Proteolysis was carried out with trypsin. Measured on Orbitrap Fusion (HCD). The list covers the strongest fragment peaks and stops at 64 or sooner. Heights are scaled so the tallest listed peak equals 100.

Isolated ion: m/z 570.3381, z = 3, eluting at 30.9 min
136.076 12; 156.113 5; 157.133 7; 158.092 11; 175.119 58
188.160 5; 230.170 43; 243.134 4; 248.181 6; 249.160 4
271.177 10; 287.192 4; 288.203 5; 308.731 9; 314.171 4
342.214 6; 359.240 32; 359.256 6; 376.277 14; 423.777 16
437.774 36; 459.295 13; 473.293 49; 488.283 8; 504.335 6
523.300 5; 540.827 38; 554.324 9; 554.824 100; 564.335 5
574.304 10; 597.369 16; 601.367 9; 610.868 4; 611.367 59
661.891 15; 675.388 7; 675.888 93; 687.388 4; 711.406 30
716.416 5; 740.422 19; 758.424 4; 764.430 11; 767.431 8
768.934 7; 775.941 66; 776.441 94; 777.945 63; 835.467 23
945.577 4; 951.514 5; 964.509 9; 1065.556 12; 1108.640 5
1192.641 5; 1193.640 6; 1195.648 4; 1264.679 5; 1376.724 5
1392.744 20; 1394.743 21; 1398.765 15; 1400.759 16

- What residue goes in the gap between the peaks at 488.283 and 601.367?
  The gap amounts to 113.084; the matching residue is leucine or isoleucine (L/I) at residue mass 113.084.

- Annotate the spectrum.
  y1 (175.119); y2 (288.203); y3 (359.240); y4 (488.283); y5 (601.367); y6 (764.430); y7 (835.467); y8 (964.509); y9 (1065.556); b1 (287.192); b4++ (437.774); b5 (945.577); b5++ (473.293); b6 (1108.640); b6++ (554.824); b7++ (611.367); b8++ (675.888); b9++ (711.406); y1-NH3 (158.092); y2-NH3 (271.177); y3-NH3 (342.214); precursor-H2O+++ (564.335); int(LE) (243.134); int(LEA) (314.171); imm Y (136.076); tag ion (230.170)

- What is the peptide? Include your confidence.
  [+229.1629]-GK[+229.1629]TEAYLEAIR 0.99

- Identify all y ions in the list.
  y1, y2, y3, y4, y5, y6, y7, y8 and y9.

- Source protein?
  Secretogranin-3 (Scg3, P47868), residues 406 to 416.